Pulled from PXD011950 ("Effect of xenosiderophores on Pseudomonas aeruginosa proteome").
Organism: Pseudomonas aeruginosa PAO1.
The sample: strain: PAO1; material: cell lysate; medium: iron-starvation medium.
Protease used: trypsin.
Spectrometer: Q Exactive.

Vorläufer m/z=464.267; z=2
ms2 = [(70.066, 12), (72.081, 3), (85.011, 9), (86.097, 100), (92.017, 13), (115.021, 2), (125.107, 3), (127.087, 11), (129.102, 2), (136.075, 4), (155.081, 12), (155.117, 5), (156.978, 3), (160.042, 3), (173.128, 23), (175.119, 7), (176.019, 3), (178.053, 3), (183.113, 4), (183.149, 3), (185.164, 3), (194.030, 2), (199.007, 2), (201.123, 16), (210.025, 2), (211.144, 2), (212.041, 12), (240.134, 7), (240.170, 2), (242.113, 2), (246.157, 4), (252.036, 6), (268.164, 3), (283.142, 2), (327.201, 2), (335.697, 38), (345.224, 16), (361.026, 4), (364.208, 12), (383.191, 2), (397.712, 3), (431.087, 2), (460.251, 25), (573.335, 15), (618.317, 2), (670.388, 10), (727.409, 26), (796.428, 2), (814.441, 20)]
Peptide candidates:
1) LSGPLDVAR, probability 99%
Modified residues: none; Calculated monoisotopic mass: 926.5185 Da; Cleavages seen: 8 of 8; Source protein: PvdL (pvdL, Q9I157); Position in protein: 1759-1767; Observed mass: 926.519 Da; Order not fixed by the main ion series: none
Peak identities:
70.066  P immonium
72.081  V immonium
86.097  L/I immonium
127.087  internal GP-CO
155.081  internal GP
173.128  a2
175.119  y1
183.113  b2-H2O
183.149  internal PL-CO
201.123  b2
211.144  internal PL
240.134  b3-H2O
242.113  internal SGP
246.157  y2
268.164  internal GPL
335.697  y6²⁺
345.224  y3
364.208  y7²⁺
383.191  internal GPLD
460.251  y4
573.335  y5
670.388  y6
727.409  y7
796.428  y8-H2O
814.441  y8